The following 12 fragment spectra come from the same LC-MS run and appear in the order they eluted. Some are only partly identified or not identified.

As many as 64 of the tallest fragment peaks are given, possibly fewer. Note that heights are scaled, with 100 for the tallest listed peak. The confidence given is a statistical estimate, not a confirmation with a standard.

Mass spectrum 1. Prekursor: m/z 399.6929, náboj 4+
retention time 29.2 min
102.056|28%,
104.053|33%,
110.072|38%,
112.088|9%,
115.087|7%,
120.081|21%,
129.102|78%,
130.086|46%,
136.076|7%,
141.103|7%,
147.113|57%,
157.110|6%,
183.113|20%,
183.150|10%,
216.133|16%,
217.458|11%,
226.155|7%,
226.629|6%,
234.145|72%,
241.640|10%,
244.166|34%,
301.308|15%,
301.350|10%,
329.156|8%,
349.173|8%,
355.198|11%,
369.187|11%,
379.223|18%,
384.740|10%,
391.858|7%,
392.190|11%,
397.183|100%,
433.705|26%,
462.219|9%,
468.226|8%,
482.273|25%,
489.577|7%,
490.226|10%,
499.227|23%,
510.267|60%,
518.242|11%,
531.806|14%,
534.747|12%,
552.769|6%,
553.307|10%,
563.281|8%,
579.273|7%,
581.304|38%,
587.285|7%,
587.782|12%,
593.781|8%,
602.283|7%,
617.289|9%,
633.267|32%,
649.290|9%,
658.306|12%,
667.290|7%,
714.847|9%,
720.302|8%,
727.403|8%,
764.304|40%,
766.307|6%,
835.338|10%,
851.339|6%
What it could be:
1) EERLAMTREMN(deam)SK, probability 99%
PTMs: deamidation on N11
Monoisotopic mass: 1594.7443 Da
Precursor error: -1.1 ppm
Explained intensity: 53%
Measured neutral mass: 1594.742 Da
Marked peaks: 102.056 [a1] | 104.053 [immonium M] | 112.088 [immonium R-NH3] | 129.102 [y1-H2O] | 130.086 [y1-NH3] | 147.113 [y1] | 216.133 [y2-H2O] | 234.145 [y2] | 349.173 [y3] | 397.183 [b3-H2O] | 433.705 [y7++] | 489.577 [y12+++] | 490.226 [y8-H2O++] | 499.227 [y8++] | 510.267 [b4-H2O] | 518.242 [internal MTRE] | 534.747 [y9++] | 581.304 [b5-H2O]

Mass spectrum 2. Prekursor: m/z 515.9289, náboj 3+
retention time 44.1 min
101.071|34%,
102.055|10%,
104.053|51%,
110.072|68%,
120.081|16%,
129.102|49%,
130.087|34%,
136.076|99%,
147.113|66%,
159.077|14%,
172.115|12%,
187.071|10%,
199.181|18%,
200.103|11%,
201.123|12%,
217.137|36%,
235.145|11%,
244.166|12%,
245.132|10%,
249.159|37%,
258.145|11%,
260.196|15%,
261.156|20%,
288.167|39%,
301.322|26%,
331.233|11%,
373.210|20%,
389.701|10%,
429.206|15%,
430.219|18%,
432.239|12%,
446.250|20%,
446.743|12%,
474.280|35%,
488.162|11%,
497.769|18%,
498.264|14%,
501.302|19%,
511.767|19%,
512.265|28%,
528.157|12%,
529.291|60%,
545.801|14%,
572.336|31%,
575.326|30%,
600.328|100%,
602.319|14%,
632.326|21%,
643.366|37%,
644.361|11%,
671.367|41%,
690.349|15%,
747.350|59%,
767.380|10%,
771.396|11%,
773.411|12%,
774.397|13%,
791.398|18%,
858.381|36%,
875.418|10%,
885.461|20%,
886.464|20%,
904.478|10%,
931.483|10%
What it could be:
1) RLGCVAAQN(deam)GEDAIK, probability 99%
PTMs: deamidation on N9
Monoisotopic mass: 1544.7617 Da
Precursor error: +2.1 ppm
Explained intensity: 42%
Measured neutral mass: 1544.765 Da
Marked peaks: 101.071 [immonium Q] | 102.055 [immonium E] | 129.102 [y1-H2O] | 130.087 [y1-NH3] | 147.113 [y1] | 260.196 [y2] | 331.233 [y3] | 429.206 [y8-H2O++] | 430.219 [b4] | 512.265 [b5-NH3] | 529.291 [b5] | 572.336 [a6] | 600.328 [b6] | 632.326 [y6] | 643.366 [a7] | 671.367 [b7] | 747.350 [y7] | 858.381 [y8-NH3] | 875.418 [y8]

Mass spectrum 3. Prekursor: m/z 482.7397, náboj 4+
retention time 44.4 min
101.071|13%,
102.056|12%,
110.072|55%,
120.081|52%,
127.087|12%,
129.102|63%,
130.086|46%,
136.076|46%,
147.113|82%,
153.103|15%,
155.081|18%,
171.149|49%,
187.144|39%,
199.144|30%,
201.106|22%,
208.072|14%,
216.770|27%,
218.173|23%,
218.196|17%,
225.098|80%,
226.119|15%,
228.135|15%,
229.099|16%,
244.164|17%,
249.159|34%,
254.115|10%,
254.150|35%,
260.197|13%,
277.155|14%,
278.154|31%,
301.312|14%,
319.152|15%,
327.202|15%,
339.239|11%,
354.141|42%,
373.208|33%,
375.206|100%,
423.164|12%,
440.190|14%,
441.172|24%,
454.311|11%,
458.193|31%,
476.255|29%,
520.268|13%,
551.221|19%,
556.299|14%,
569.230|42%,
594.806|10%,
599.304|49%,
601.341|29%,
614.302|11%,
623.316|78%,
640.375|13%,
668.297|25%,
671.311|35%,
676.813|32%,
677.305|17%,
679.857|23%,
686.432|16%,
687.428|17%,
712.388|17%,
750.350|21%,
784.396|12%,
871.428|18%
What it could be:
1) SHESQLGNRIDDVTPMK selected as M+1, probability 99%
PTMs: none
Monoisotopic mass: 1925.9265 Da
Explained intensity: 48%
Measured neutral mass: 1926.930 Da (M+1 peak)
Marked peaks: 101.071 [immonium Q] | 102.056 [immonium E] | 110.072 [immonium H] | 129.102 [y1-H2O] | 130.086 [y1-NH3] | 147.113 [y1] | 201.106 [internal PM-CO] | 225.098 [b2] | 229.099 [internal PM] | 278.154 [y2] | 354.141 [b3] | 375.206 [y3] | 423.164 [b4-H2O] | 441.172 [b4] | 476.255 [y4] | 551.221 [b5-H2O] | 569.230 [b5] | 594.806 [y10++] | 623.316 [y11++] | 668.297 [b12-NH3++] | 676.813 [b12++] | 679.857 [y12++]

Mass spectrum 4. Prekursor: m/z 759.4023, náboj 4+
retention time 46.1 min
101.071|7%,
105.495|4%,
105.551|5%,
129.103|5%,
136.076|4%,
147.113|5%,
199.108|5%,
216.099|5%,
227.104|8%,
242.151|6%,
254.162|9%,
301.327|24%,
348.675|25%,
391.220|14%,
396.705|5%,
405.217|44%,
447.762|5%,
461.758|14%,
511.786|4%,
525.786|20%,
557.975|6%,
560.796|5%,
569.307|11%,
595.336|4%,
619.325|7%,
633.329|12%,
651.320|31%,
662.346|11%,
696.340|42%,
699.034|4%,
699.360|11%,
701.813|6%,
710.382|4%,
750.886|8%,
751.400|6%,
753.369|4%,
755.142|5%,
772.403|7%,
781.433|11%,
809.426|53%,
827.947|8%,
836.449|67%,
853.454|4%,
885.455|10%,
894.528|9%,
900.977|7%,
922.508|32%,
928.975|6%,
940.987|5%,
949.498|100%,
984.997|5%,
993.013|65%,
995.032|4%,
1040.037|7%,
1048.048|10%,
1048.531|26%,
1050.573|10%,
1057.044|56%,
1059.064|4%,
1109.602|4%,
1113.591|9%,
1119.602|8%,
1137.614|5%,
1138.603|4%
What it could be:
1) PRPSSGNLLQSPEPSYGPARPRQQSLSK, probability 90%
PTMs: none
Monoisotopic mass: 3033.5744 Da
Precursor error: +1.9 ppm
Explained intensity: 79%
Measured neutral mass: 3033.580 Da
Marked peaks: 101.071 [immonium Q] | 129.103 [y1-H2O] | 136.076 [immonium Y] | 147.113 [y1] | 199.108 [internal PE-CO] | 216.099 [internal QS] | 227.104 [internal PE] | 242.151 [internal LQ] | 254.162 [b2] | 348.675 [b7++] | 396.705 [b8-NH3++] | 405.217 [b8++] | 461.758 [b9++] | 525.786 [b10++] | 557.975 [y15+++] | 560.796 [b11-NH3++] | 569.307 [b11++] | 633.329 [y17+++] | 662.346 [y18+++] | 696.340 [b7] | 755.142 [parent-NH3++++] | 781.433 [a8] | 809.426 [b8] | 827.947 [y15-NH3++] | 836.449 [y15++] | 900.977 [y16++] | 922.508 [b9] | 940.987 [y17-NH3++] | 949.498 [y17++] | 993.013 [y18++] | 1048.048 [y19-H2O++] | 1048.531 [y19-NH3++] | 1050.573 [b10] | 1057.044 [y19++] | 1109.602 [a11] | 1113.591 [y20++] | 1119.602 [b11-H2O] | 1137.614 [b11]

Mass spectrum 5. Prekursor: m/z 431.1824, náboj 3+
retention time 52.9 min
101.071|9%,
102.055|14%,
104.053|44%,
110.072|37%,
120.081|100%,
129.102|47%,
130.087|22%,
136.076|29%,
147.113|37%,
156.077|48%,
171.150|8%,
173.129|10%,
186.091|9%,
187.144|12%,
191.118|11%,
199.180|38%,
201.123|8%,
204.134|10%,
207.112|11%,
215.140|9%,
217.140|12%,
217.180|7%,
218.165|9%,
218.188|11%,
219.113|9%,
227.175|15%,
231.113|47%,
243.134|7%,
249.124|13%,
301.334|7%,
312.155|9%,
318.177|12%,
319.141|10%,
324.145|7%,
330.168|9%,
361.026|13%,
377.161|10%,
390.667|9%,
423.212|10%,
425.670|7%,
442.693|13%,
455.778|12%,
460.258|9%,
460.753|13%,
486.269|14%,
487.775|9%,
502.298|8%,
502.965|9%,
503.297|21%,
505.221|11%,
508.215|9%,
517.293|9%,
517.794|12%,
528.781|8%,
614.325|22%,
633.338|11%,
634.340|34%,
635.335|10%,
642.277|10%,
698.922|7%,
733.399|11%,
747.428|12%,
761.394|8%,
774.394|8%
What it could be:
1) EFMNQHWYH, probability 90%
PTMs: none
Monoisotopic mass: 1290.5240 Da
Precursor error: +1.0 ppm
Explained intensity: 34%
Measured neutral mass: 1290.525 Da
Marked peaks: 101.071 [immonium Q] | 102.055 [a1] | 104.053 [immonium M] | 110.072 [immonium H] | 120.081 [immonium F] | 136.076 [immonium Y] | 156.077 [y1] | 249.124 [a2] | 319.141 [y2] | 377.161 [y5-NH3++] | 442.693 [y6++] | 505.221 [y3] | 508.215 [y7++] | 642.277 [y4]

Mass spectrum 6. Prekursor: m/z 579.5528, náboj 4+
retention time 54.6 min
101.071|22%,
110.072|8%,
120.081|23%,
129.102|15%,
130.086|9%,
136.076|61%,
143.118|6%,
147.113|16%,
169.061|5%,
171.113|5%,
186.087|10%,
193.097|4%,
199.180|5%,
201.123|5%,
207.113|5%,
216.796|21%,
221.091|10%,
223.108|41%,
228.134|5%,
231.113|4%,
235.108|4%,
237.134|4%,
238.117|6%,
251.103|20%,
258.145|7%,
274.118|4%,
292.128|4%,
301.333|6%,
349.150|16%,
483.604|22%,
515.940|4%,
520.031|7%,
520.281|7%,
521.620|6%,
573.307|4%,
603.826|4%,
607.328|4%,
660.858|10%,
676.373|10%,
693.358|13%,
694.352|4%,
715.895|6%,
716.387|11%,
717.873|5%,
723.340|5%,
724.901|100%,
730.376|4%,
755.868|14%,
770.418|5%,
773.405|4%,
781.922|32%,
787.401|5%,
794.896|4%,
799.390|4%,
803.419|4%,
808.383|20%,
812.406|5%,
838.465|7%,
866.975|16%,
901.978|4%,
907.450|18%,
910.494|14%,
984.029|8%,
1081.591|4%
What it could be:
1) YGQFSGLNPGGRPITPPRN(deam)SAK, probability 90%
PTMs: deamidation on N19
Monoisotopic mass: 2314.1818 Da
Precursor error: +0.1 ppm
Explained intensity: 65%
Measured neutral mass: 2314.182 Da
Marked peaks: 101.071 [immonium Q] | 120.081 [immonium F] | 129.102 [y1-H2O] | 130.086 [y1-NH3] | 136.076 [immonium Y] | 143.118 [internal GL-CO] | 147.113 [y1] | 171.113 [internal GL] | 186.087 [internal GQ] | 193.097 [a2] | 201.123 [y2-NH3] | 207.113 [internal FS-CO] | 221.091 [b2] | 228.134 [internal LN] | 235.108 [internal FS] | 258.145 [internal SGL] | 274.118 [internal FSG-H2O] | 292.128 [internal FSG] | 349.150 [b3] | 483.604 [y14+++] | 521.620 [y15+++] | 607.328 [y18+++] | 676.373 [y13++] | 715.895 [y14-H2O++] | 716.387 [y14-NH3++] | 724.901 [y14++] | 770.418 [y7] | 781.922 [y15++] | 838.465 [y16++] | 866.975 [y17++] | 901.978 [y18-NH3++] | 910.494 [y18++] | 984.029 [y19++] | 1081.591 [y10]

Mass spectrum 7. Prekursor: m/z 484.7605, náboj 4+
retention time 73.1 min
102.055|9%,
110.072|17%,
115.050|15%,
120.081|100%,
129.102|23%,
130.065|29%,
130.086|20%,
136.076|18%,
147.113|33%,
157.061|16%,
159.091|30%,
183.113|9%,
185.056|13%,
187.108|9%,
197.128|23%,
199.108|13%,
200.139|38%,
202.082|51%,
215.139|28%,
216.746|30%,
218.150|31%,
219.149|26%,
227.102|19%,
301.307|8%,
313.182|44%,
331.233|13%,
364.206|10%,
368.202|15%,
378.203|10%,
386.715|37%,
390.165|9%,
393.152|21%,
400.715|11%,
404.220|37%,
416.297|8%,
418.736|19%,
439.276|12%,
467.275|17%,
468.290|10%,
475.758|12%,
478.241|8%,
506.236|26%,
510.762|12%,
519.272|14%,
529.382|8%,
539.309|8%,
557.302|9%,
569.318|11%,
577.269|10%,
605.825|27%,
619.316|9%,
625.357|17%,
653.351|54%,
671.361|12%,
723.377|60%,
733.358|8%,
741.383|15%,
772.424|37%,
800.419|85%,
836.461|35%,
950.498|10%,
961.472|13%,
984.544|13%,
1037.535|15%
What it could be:
1) GGPRVWFVSNID(-h2o)GTHIAK, probability 55%
2) GGPRVWFVSNIDGT(-h2o)HIAK, probability 30%
The peaks do not settle the modification site.
Measured neutral mass: 1935.013 Da
Marked peaks, taking the likeliest candidate: 110.072 [immonium H] | 115.050 [b2] | 120.081 [immonium F] | 129.102 [y1-H2O] | 130.086 [y1-NH3] | 147.113 [y1] | 159.091 [immonium W] | 187.108 [internal VS] | 200.139 [y2-H2O] | 202.082 [internal SN] | 218.150 [y2] | 331.233 [y3] | 368.202 [b4] | 393.152 [internal D(-h2o)GTH] | 400.715 [b7++] | 418.736 [y8++] | 439.276 [a5] | 467.275 [b5] | 468.290 [y4] | 475.758 [y9++] | 510.762 [y10-NH3++] | 519.272 [y10++] | 539.309 [internal PRVW] | 625.357 [a6] | 653.351 [b6] | 723.377 [y7] | 772.424 [a7] | 800.419 [b7] | 836.461 [y8] | 950.498 [y9] | 1037.535 [y10]

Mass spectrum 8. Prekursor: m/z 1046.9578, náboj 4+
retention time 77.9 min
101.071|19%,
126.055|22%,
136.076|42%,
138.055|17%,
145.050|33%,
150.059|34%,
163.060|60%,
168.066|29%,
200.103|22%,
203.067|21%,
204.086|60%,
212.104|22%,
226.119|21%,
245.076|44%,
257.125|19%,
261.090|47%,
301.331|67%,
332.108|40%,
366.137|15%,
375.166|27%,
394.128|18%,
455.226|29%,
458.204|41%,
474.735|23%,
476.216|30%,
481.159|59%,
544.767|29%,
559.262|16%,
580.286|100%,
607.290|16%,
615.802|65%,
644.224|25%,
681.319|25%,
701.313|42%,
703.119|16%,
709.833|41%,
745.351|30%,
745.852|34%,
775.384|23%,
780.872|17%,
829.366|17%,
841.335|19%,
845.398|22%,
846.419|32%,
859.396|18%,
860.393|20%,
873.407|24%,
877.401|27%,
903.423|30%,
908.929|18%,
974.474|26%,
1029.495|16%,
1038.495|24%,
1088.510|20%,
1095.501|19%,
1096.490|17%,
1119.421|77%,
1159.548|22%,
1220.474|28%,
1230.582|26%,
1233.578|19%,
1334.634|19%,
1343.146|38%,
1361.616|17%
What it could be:
1) NPHVQQAAQNAAMGAAQGAMNQPQTQYSATPNYTYSN(deam)EM, probability 98%
PTMs: deamidation on N37
Monoisotopic mass: 4183.8058 Da
Precursor error: -0.9 ppm
Explained intensity: 65%
Measured neutral mass: 4183.802 Da
Marked peaks: 101.071 [immonium Q] | 136.076 [immonium Y] | 150.059 [y1] | 200.103 [internal QA] | 203.067 [internal SN(deam)] | 212.104 [b2] | 226.119 [internal QP] | 245.076 [internal N(deam)E] | 257.125 [internal QQ] | 261.090 [y2-H2O] | 332.108 [internal SN(deam)E] | 375.166 [internal PNY] | 394.128 [y3] | 455.226 [internal QPQT] | 476.216 [internal TPNY] | 481.159 [y4] | 544.767 [b10++] | 559.262 [b5-NH3] | 580.286 [b11++] | 607.290 [b12-NH3++] | 615.802 [b12++] | 644.224 [y5] | 681.319 [b13++] | 701.313 [b14-NH3++] | 709.833 [b14++] | 745.351 [b15++] | 745.852 [b15++ 13C] | 775.384 [b7] | 780.872 [b16++] | 846.419 [b8] | 873.407 [b18++] | 908.929 [b19++] | 974.474 [b9] | 1088.510 [b10] | 1095.501 [b22++] | 1119.421 [y9] | 1159.548 [b11] | 1220.474 [y10] | 1230.582 [b12] | 1361.616 [b13]

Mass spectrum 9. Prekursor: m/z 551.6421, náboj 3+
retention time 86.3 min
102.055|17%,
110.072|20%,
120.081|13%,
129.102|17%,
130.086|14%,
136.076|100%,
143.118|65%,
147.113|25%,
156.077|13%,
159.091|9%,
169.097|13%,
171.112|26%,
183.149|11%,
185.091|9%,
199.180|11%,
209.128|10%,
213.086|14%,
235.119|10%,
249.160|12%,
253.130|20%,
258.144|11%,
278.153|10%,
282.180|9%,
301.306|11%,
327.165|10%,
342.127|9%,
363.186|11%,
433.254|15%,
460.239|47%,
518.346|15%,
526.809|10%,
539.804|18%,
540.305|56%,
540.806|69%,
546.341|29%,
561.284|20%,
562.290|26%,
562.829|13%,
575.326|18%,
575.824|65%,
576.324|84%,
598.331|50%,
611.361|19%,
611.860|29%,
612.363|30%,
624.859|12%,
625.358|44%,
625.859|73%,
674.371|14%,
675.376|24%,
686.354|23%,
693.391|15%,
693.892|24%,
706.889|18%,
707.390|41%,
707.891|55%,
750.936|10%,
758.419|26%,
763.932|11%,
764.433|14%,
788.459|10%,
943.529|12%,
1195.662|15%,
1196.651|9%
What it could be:
1) GISSIPINLRVYSPH, probability 75%
Measured neutral mass: 1651.904 Da
Marked peaks: 110.072 [immonium H] | 136.076 [immonium Y] | 143.118 [a2] | 156.077 [y1] | 171.112 [b2] | 235.119 [y2-H2O] | 253.130 [y2] | 258.144 [b3] | 327.165 [b4-H2O] | 540.806 [y9-H2O++] | 598.331 [y10++] | 764.433 [b8-H2O] | 1195.662 [y10]

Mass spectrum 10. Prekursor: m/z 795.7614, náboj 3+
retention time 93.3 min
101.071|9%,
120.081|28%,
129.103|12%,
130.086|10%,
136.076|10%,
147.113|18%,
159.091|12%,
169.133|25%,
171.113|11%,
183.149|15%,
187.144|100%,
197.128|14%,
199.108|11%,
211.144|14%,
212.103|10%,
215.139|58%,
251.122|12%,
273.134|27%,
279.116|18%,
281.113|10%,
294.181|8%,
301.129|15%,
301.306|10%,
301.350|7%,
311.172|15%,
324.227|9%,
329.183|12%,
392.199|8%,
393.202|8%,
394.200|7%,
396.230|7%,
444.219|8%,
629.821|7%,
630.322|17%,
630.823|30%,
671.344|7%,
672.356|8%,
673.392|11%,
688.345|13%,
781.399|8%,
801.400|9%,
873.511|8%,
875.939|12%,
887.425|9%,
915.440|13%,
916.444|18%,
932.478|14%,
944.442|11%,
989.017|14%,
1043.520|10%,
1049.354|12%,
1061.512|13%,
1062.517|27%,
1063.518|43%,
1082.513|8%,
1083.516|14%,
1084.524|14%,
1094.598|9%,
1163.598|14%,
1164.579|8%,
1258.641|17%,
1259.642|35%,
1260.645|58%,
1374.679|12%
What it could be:
1) PTPIILTDQGM(ox)DLTSLAVEARK, probability 90%
PTMs: oxidation on M11
Monoisotopic mass: 2384.2621 Da
Precursor error: +0.1 ppm
Explained intensity: 12%
Measured neutral mass: 2384.262 Da
Marked peaks: 101.071 [immonium Q] | 129.103 [y1-H2O] | 130.086 [y1-NH3] | 147.113 [y1] | 171.113 [a2] | 199.108 [b2] | 673.392 [y6] | 873.511 [y8] | 875.939 [y16++] | 932.478 [y17++] | 989.017 [y18++]

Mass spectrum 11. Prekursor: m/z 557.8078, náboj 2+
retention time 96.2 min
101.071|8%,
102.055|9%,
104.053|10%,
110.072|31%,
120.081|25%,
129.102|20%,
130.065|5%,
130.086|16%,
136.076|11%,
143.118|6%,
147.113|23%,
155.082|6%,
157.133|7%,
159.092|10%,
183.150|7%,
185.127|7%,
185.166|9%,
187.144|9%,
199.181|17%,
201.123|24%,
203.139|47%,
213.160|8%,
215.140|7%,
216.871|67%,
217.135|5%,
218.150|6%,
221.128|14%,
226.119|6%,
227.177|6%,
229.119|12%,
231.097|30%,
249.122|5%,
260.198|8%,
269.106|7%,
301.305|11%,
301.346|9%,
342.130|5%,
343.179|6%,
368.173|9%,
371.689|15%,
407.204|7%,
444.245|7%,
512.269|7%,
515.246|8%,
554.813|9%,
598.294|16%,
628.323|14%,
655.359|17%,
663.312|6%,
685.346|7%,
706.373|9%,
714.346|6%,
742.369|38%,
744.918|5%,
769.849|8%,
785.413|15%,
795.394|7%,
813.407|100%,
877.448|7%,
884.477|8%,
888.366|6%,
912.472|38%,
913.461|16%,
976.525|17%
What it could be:
1) HMVFLGGAVLA, probability 99%
PTMs: none
Monoisotopic mass: 1113.6005 Da
Precursor error: +0.5 ppm
Explained intensity: 45%
Measured neutral mass: 1113.601 Da
Marked peaks: 104.053 [immonium M] | 110.072 [immonium H] | 120.081 [immonium F] | 185.127 [y2-H2O] | 185.166 [internal VL-CO] | 203.139 [y2] | 213.160 [internal VL] | 269.106 [b2] | 343.179 [b6++] | 368.173 [b3] | 371.689 [b7++] | 407.204 [b8++] | 515.246 [b4] | 628.323 [b5] | 685.346 [b6] | 742.369 [b7] | 785.413 [a8] | 795.394 [b8-H2O] | 813.407 [b8] | 884.477 [a9] | 912.472 [b9]

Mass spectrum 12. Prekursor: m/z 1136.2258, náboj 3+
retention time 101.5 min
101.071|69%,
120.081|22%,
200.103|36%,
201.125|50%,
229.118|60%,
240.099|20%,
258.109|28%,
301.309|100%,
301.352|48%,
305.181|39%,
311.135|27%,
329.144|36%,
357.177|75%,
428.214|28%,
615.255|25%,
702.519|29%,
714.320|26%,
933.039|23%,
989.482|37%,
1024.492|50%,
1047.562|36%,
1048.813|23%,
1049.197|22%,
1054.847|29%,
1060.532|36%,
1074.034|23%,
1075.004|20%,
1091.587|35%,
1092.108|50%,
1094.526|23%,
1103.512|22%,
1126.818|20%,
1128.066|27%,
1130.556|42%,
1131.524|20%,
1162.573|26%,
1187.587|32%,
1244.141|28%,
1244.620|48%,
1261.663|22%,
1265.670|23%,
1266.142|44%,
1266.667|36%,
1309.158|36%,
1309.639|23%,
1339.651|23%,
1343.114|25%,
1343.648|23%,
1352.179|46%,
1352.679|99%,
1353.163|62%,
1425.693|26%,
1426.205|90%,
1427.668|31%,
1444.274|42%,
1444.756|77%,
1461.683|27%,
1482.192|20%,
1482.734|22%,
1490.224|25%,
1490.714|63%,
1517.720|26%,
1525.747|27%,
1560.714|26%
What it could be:
1) VEQAEFSELNLVAHADGTYAVDMQVLRN(deam)GTK, probability 90%
PTMs: deamidation on N28
Monoisotopic mass: 3405.6511 Da
Precursor error: +1.3 ppm
Explained intensity: 43%
Measured neutral mass: 3405.656 Da
Marked peaks: 101.071 [immonium Q] | 120.081 [immonium F] | 201.125 [a2] | 229.118 [b2] | 305.181 [y3] | 311.135 [internal EQA-H2O] | 329.144 [internal EQA] | 357.177 [b3] | 428.214 [b4] | 1024.492 [y19++] | 1047.562 [y9] | 1074.034 [y20++] | 1130.556 [y21++] | 1162.573 [y10] | 1187.587 [y22++] | 1244.141 [y23++] | 1244.620 [y11-NH3] | 1261.663 [y11] | 1343.648 [y25-NH3++] | 1352.179 [y25++] | 1352.679 [y25++ 13C] | 1425.693 [y26++] | 1490.224 [y27++] | 1490.714 [y27++ 13C] | 1525.747 [y28++]

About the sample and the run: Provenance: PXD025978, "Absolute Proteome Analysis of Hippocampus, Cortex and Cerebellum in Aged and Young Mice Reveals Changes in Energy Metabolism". The sample originates from Mus musculus. Experimental condition: strain: C57BL/10J; extract: SDS lysate, MED FASP LysC and trypsin digest. Proteins were digested with trypsin. Setup: Q Exactive HF, HCD.